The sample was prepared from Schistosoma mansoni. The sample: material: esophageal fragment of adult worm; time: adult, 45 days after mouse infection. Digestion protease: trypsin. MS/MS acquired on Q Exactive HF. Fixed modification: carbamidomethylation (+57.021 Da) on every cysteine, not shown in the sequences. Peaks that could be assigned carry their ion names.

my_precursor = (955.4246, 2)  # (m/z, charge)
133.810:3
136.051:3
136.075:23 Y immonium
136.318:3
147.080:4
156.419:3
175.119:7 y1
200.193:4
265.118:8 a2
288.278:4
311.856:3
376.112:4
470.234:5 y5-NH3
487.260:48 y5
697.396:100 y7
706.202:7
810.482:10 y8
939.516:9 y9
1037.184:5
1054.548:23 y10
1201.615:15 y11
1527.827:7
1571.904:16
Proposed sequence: YEDGEDFDELPLPASGR - 90%
PTMs: none; Chemical formula: C83H120N20O32; Theoretical neutral mass: 1908.8378 Da; Mass error: -1.6 ppm; Share of listed intensity explained: 79%; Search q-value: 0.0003; Observed mass: 1908.835 Da; Residues the ladder does not order: Y1-D6, P11-L12, P13-G16